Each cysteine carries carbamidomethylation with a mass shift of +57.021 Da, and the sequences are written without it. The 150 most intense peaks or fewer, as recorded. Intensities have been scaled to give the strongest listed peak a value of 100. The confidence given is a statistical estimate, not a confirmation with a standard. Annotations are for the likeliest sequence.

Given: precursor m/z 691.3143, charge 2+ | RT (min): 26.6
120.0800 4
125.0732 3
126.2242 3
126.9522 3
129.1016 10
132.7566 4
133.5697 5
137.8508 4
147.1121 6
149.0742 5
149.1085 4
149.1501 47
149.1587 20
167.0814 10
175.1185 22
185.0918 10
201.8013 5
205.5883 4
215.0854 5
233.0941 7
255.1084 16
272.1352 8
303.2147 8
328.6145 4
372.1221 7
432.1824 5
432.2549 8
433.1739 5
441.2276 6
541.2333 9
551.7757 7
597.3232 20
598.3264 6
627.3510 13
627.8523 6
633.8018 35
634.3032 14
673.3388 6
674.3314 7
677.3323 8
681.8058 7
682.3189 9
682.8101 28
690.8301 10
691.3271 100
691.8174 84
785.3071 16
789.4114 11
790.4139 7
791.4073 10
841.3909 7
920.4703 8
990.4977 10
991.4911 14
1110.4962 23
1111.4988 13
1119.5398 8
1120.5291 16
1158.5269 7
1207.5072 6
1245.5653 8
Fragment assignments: y1 at 175.1185, y4 at 597.3232, y6 at 841.3909, y9 at 1110.4962, y10 2+ at 633.8018, b2 at 272.1352, b5 at 541.2333, b7 at 785.3071, b10 at 1207.5072, b2-NH3 at 255.1084, precursor-H2O 2+ at 682.3189, precursor-NH3 2+ at 682.8101, y4 M+1 at 598.3264, y10 2+ M+1 at 634.3032, y9 M+1 at 1111.4988
Call: DRPGDEDWVHR
Match confidence: very strong
Formula: C58H84N20O20 | Calculated mass: 1380.6171 Da | Precursor mass error: -2.2 ppm | Explained intensity: 30% | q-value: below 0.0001 | Species: Homo sapiens | Observed mass: 1380.614 Da | Order not fixed by the main ion series: P3-D5, E6-D7, W8-H10

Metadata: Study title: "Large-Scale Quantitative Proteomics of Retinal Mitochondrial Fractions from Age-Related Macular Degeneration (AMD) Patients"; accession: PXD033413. This one is from Homo sapiens. Recorded for this sample: material: retinal pigment epithelium, organelle-enriched fraction; clinical group: early AMD (Minnesota Grading System stage 2). Protein cleavage by trypsin. What were the spectra measured on? Orbitrap Fusion Lumos.